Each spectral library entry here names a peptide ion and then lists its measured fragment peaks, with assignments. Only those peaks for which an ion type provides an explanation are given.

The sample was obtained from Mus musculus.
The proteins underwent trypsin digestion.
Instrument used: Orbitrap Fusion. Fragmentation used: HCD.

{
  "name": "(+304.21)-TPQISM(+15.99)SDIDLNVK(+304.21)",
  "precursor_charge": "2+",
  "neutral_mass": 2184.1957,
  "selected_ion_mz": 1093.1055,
  "mass_to_charge": [406.264, 451.321, 305.216, 1065.562, 631.375, 378.268, 744.458, 1048.530, 550.392, 777.522, 664.434, 1061.113, 339.204, 892.549, 831.497],
  "ab": [1.00, 0.54, 0.32, 0.26, 0.24, 0.23, 0.17, 0.17, 0.16, 0.14, 0.13, 0.13, 0.13, 0.12, 0.11],
  "annotation": ["b1", "y1", "tag ion", "b7", "b3", "a1", "b4", "b7-NH3", "y2", "y4", "y3", "prec-CH4SO²⁺", "PQI internal", "y5", "b5"]
}
Probability correct: 0.99